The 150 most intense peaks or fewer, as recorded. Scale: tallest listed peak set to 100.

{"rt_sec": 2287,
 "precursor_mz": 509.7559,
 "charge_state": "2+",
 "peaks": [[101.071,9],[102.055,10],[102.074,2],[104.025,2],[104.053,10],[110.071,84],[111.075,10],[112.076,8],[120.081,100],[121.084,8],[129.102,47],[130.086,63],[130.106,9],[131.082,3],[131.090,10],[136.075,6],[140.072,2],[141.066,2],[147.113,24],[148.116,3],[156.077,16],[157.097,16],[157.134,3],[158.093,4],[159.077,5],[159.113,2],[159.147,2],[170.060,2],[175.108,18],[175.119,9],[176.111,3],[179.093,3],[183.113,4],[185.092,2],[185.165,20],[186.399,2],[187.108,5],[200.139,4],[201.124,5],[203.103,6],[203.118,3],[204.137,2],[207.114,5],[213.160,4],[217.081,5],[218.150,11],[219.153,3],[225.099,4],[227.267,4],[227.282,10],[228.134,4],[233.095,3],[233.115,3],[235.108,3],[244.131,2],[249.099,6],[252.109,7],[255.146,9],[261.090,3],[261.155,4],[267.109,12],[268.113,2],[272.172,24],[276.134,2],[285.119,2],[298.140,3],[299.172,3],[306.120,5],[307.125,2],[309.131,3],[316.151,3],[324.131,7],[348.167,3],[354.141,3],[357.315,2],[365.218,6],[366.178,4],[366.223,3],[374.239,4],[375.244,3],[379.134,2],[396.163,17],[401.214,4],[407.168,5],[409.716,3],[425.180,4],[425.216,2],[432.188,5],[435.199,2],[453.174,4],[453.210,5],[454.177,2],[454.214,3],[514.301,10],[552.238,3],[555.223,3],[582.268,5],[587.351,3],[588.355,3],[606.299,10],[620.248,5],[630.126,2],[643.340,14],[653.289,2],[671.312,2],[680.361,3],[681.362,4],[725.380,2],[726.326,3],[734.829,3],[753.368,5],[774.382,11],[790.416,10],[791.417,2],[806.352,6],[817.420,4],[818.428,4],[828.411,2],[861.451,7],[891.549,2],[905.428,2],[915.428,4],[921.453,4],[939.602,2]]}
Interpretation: IVSVGMFEH (leaning, 70%)
Peak annotations: 156.077 = y1; 285.119 = y2; 432.188 = y3; 620.248 = y5; 806.352 = y7; 453.210 = y8^2; 213.160 = b2; 267.109 = y2-H2O; 185.165 = a2; 244.131 = internal-SVG; 102.055 = immonium E; 104.053 = immonium M; 110.071 = immonium H; 120.081 = immonium F; 111.075 = immonium H 13C; 121.084 = immonium F 13C; 268.113 = y2-H2O 13C

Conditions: Cleaved with trypsin. Ion dissociation was performed by HCD.